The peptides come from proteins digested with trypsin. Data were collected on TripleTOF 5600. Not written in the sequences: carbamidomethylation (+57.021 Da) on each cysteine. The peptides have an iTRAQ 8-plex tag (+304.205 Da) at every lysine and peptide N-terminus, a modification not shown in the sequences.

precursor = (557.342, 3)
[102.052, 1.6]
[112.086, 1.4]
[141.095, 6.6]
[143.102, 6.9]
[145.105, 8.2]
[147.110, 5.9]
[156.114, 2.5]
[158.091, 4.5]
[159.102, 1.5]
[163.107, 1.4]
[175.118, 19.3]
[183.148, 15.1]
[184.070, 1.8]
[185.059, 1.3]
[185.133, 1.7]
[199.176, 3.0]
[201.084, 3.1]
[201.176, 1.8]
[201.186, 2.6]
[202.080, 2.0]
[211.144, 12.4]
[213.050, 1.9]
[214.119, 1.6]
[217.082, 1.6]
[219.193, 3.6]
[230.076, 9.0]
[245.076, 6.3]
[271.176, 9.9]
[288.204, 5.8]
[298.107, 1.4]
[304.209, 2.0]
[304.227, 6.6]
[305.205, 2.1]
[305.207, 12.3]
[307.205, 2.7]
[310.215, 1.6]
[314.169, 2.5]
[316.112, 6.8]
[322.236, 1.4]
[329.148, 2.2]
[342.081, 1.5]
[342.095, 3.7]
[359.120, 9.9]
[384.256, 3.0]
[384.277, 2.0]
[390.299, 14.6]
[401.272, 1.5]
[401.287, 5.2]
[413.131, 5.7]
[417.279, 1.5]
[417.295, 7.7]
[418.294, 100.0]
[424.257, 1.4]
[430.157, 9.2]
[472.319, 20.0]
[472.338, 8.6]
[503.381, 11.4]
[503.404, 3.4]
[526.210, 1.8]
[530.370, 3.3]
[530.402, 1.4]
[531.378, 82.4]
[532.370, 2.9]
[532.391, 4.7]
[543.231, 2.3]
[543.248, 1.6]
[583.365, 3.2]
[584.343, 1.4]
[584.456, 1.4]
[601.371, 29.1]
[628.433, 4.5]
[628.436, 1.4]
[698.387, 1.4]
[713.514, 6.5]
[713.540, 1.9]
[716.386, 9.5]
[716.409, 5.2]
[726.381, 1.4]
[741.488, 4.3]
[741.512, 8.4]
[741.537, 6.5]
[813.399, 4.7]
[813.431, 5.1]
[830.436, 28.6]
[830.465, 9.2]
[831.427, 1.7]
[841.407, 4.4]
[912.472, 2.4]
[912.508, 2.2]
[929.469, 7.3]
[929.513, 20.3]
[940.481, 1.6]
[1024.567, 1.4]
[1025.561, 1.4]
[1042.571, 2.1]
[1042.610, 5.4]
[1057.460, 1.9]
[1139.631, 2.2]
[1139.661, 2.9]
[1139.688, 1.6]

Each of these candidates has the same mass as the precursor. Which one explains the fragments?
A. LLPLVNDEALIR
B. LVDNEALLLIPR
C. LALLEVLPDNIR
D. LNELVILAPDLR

A

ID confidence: confident
Identified fragments: {"y1": 175.118, "y2": 288.204, "y3": 401.287, "y4": 472.319, "y5": 601.371, "y6": 716.386, "y7": 830.436, "y8": 929.513, "y9": 1042.571, "y10": 1139.631, "b1": 418.294, "b2": 531.378, "b3": 628.433, "b4": 741.512, "y1-17": 158.091, "y2-17": 271.176, "y3-17": 384.256, "y5-18": 583.365, "y5-17": 584.343, "y6-18": 698.387, "y7-17": 813.399, "y8-17": 912.472, "y9-18": 1024.567, "y9-17": 1025.561, "a1": 390.299, "a2": 503.381, "a4": 713.514, "int(LP-28)": 183.148, "int(EA)": 201.084, "int(ND-28)": 202.080, "int(LP)": 211.144, "int(VN)": 214.119, "int(DE-28)": 217.082, "int(ND)": 230.076, "int(DE)": 245.076, "int(EAL)": 314.169, "int(DEA)": 316.112, "int(NDE)": 359.120, "int(NDEA)": 430.157, "immonium R-17": 112.086}